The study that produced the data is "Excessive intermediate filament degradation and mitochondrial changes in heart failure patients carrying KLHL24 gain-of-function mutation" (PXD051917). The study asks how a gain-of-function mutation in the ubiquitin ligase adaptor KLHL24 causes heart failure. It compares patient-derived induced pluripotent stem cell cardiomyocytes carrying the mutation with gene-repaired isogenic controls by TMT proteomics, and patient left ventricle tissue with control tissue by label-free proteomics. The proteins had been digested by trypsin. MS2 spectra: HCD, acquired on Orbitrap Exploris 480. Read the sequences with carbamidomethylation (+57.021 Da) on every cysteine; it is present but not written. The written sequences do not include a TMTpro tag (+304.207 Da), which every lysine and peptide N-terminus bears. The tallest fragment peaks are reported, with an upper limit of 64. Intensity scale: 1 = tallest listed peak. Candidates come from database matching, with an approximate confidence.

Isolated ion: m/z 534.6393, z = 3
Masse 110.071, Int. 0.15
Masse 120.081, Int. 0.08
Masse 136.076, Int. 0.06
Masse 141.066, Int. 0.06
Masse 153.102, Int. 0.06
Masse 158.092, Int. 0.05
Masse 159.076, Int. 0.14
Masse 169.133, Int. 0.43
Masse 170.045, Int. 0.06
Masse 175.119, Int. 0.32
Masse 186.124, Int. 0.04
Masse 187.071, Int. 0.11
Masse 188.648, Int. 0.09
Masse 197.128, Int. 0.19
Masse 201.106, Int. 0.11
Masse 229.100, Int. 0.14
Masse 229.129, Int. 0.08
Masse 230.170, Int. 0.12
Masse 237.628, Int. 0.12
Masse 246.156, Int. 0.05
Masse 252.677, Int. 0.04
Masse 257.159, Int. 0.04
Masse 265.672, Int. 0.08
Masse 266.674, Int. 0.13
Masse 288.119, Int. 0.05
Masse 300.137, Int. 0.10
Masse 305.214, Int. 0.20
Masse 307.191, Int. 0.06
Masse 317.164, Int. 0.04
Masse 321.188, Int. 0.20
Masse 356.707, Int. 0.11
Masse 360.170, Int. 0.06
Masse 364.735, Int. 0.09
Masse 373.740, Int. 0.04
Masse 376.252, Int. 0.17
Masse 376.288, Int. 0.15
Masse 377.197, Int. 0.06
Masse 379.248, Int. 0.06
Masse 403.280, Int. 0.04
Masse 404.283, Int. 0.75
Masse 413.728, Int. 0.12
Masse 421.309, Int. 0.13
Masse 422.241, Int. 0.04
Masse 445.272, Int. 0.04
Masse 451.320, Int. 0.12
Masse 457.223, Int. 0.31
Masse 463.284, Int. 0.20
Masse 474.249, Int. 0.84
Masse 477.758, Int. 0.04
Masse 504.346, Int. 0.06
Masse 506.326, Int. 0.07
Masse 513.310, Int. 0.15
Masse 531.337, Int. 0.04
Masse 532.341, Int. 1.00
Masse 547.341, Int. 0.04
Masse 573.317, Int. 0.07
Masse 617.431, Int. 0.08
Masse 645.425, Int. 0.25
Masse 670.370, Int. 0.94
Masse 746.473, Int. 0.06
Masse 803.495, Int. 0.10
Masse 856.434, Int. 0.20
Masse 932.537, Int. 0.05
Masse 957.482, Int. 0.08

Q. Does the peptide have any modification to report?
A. No, there is none to report.

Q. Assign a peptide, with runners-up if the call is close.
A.
1) VQLTGEPVPMAR (confident)

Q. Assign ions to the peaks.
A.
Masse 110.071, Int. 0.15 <unassigned>
Masse 120.081, Int. 0.08 <unassigned>
Masse 136.076, Int. 0.06 <unassigned>
Masse 141.066, Int. 0.06 <int(TG-H2O)>
Masse 153.102, Int. 0.06 <unassigned>
Masse 158.092, Int. 0.05 <y1-NH3>
Masse 159.076, Int. 0.14 <int(TG)>
Masse 169.133, Int. 0.43 <int(PV-CO)>
Masse 170.045, Int. 0.06 <unassigned>
Masse 175.119, Int. 0.32 <y1>
Masse 186.124, Int. 0.04 <unassigned>
Masse 187.071, Int. 0.11 <int(GE)>
Masse 188.648, Int. 0.09 <unassigned>
Masse 197.128, Int. 0.19 <int(PV)>
Masse 201.106, Int. 0.11 <int(PM-CO)>
Masse 229.100, Int. 0.14 <int(PM)>
Masse 229.129, Int. 0.08 <y2-NH3>
Masse 230.170, Int. 0.12 <unassigned>
Masse 237.628, Int. 0.12 <y4++>
Masse 246.156, Int. 0.05 <y2>
Masse 252.677, Int. 0.04 <unassigned>
Masse 257.159, Int. 0.04 <unassigned>
Masse 265.672, Int. 0.08 <unassigned>
Masse 266.674, Int. 0.13 <unassigned>
Masse 288.119, Int. 0.05 <int(TGE)>
Masse 300.137, Int. 0.10 <int(PMA)>
Masse 305.214, Int. 0.20 <intact tag>
Masse 307.191, Int. 0.06 <unassigned>
Masse 317.164, Int. 0.04 <unassigned>
Masse 321.188, Int. 0.20 <unassigned>
Masse 356.707, Int. 0.11 <unassigned>
Masse 360.170, Int. 0.06 <y3-NH3>
Masse 364.735, Int. 0.09 <unassigned>
Masse 373.740, Int. 0.04 <unassigned>
Masse 376.252, Int. 0.17 <unassigned>
Masse 376.288, Int. 0.15 <a1>
Masse 377.197, Int. 0.06 <y3>
Masse 379.248, Int. 0.06 <unassigned>
Masse 403.280, Int. 0.04 <unassigned>
Masse 404.283, Int. 0.75 <b1>
Masse 413.728, Int. 0.12 <unassigned>
Masse 421.309, Int. 0.13 <unassigned>
Masse 422.241, Int. 0.04 <unassigned>
Masse 445.272, Int. 0.04 <unassigned>
Masse 451.320, Int. 0.12 <unassigned>
Masse 457.223, Int. 0.31 <y4-NH3>
Masse 463.284, Int. 0.20 <unassigned>
Masse 474.249, Int. 0.84 <y4>
Masse 477.758, Int. 0.04 <unassigned>
Masse 504.346, Int. 0.06 <a2>
Masse 506.326, Int. 0.07 <unassigned>
Masse 513.310, Int. 0.15 <unassigned>
Masse 531.337, Int. 0.04 <unassigned>
Masse 532.341, Int. 1.00 <b2>
Masse 547.341, Int. 0.04 <unassigned>
Masse 573.317, Int. 0.07 <y5>
Masse 617.431, Int. 0.08 <a3>
Masse 645.425, Int. 0.25 <b3>
Masse 670.370, Int. 0.94 <y6>
Masse 746.473, Int. 0.06 <b4>
Masse 803.495, Int. 0.10 <b5>
Masse 856.434, Int. 0.20 <y8>
Masse 932.537, Int. 0.05 <b6>
Masse 957.482, Int. 0.08 <y9>